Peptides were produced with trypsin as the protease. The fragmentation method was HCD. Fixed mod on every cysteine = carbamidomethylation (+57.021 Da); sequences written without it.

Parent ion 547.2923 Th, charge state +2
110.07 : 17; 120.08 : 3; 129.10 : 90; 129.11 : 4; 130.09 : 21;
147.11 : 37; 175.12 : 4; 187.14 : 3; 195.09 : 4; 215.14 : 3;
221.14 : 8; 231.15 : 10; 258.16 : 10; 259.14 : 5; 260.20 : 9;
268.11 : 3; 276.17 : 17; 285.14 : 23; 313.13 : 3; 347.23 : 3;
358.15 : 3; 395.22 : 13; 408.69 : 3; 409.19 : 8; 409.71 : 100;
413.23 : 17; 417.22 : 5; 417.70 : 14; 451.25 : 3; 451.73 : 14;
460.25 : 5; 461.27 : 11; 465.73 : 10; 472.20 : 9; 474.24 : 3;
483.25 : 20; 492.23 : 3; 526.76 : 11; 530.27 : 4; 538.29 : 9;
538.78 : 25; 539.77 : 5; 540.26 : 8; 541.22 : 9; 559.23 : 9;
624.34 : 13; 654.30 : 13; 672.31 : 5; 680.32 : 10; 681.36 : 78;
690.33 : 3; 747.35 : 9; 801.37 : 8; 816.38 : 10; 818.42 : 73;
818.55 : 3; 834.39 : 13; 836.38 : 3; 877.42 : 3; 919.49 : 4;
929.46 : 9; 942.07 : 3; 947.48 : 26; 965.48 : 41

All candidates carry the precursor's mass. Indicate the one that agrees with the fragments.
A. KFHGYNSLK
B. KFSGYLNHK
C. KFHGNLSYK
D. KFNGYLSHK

KFHGYNSLK, labeled A.

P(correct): 99%
Peak assignments: imm H (110.07) | imm F (120.08) | y1-H2O (129.10) | y1-NH3 (130.09) | y1 (147.11) | int. HG (195.09) | b2-H2O (258.16) | b2-NH3 (259.14) | y2 (260.20) | b2 (276.17) | int. FH (285.14) | y3 (347.23) | int. HGY (358.15) | b3-H2O (395.22) | b7-H2O²⁺ (408.69) | y7²⁺ (409.71) | b3 (413.23) | b7²⁺ (417.70) | y4 (461.27) | b8-NH3²⁺ (465.73) | int. HGYN (472.20) | b8²⁺ (474.24) | y8²⁺ (483.25) | parent-H2O²⁺ (538.29) | parent-NH3²⁺ (538.78) | y5 (624.34) | y6 (681.36) | b6 (747.35) | b7-H2O (816.38) | y7 (818.42) | b7 (834.39) | a8 (919.49) | b8-H2O (929.46) | b8 (947.48) | y8 (965.48)